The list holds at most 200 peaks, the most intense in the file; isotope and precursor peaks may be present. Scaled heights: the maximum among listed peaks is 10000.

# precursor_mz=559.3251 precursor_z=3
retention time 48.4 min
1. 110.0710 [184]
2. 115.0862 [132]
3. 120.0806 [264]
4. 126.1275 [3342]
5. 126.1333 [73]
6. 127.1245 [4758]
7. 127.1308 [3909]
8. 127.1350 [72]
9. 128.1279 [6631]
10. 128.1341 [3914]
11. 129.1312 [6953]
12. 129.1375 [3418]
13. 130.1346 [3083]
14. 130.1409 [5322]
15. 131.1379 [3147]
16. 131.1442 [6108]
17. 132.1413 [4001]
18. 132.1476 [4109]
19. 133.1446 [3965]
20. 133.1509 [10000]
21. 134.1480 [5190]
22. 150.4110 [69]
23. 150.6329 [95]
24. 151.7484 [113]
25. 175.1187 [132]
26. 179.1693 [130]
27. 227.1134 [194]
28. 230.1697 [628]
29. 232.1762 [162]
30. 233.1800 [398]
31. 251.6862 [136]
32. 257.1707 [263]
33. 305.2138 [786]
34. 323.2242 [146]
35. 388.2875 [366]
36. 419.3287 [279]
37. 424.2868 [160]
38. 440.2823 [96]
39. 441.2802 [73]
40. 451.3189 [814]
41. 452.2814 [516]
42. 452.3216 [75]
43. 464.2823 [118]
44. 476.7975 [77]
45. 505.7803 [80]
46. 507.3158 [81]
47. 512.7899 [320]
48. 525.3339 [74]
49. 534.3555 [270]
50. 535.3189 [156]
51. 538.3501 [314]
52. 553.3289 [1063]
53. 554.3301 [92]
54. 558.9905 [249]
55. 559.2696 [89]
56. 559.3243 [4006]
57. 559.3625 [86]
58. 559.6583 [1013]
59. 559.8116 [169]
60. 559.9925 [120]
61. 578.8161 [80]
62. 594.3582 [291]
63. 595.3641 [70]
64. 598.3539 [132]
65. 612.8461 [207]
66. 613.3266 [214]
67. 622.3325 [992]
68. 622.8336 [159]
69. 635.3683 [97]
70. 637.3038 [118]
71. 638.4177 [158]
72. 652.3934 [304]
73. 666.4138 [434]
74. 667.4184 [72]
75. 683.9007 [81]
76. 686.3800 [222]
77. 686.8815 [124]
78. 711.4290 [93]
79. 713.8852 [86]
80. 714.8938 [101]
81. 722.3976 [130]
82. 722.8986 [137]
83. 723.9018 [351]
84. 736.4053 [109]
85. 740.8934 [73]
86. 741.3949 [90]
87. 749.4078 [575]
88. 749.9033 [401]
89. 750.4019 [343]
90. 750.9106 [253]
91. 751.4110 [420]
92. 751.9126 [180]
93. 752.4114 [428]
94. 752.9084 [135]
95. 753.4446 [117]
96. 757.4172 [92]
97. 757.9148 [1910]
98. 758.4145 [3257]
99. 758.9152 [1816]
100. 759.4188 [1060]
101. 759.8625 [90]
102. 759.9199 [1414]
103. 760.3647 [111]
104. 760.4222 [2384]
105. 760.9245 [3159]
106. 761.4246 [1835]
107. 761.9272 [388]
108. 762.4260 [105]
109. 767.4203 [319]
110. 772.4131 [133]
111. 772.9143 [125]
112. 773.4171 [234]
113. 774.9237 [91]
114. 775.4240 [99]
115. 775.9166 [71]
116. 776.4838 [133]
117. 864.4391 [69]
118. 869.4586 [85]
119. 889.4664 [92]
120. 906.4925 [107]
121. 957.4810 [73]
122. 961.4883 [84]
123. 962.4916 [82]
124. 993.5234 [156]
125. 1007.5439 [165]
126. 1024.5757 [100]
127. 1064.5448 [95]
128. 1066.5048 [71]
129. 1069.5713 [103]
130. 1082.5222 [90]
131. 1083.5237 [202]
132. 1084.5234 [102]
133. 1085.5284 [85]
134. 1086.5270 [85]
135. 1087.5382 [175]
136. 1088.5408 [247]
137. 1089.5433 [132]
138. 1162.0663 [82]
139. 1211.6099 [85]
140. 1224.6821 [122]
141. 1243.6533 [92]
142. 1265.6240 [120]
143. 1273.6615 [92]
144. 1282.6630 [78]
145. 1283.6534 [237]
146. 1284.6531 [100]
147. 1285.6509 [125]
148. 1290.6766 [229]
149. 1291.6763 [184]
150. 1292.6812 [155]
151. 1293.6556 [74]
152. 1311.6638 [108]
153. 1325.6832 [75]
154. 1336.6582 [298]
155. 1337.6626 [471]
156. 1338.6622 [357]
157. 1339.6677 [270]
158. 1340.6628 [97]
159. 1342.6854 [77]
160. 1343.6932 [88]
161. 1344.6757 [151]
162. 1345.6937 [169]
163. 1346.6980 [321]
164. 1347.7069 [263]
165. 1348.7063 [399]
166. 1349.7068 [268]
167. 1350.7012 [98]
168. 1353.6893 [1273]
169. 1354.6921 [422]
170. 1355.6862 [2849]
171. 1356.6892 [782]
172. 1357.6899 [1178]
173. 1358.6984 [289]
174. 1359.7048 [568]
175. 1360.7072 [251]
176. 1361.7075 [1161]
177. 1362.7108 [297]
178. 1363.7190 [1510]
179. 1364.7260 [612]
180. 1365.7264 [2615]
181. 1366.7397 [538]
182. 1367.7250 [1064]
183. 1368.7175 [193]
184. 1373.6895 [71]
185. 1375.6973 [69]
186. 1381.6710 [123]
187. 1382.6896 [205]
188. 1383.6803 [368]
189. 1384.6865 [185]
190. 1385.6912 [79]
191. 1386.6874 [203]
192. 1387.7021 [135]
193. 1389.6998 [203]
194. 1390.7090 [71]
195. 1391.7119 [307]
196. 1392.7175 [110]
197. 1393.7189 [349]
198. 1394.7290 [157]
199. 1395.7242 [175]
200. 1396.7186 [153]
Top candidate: [TMTpro]-FTISRDNSK[TMTpro] (0.99)
Mods: a TMTpro tag on the N-terminus and a TMTpro tag on K9
Formula: C61[13C]14H124N16[15N]4O22
Calculated mass: 1674.9550 Da
Mass error: -0.9 ppm
Matched intensity: 63%
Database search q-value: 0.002
Observed mass: 1674.953 Da
Residues whose order the peaks leave open: none
Fragment annotation:
451.32	y1
538.35	y2
652.39	y3
767.42	y4
505.78	y6^2+
1224.68	y8
612.85	y8^2+
452.28	b1
553.33	b2
666.41	b3
753.44	b4
1024.58	b6
512.79	b6^2+
613.33	b8^2+
635.37	y3-17
749.41	y4-18
906.49	y5-17
993.52	y6-17
535.32	b2-18
1007.54	b6-17
424.29	a1
525.33	a2
638.42	a3
559.32	p^3+
120.08	imm F
305.21	whole tag
126.13	reporter ion
126.13	reporter ion
127.12	reporter ion
127.13	reporter ion
127.14	reporter ion
128.13	reporter ion
128.13	reporter ion
129.13	reporter ion
129.14	reporter ion
130.13	reporter ion
130.14	reporter ion
131.14	reporter ion
131.14	reporter ion
132.14	reporter ion
132.15	reporter ion
133.14	reporter ion
133.15	reporter ion
134.15	reporter ion
452.32	y1 isotope
554.33	b2 isotope
559.66	p^3+ isotope
559.99	p^3+ 2nd isotope
667.42	b3 isotope

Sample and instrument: The analysed material came from Homo sapiens. Digestion enzyme: trypsin. Fragment spectra were generated by HCD and measured on Orbitrap Exploris 480.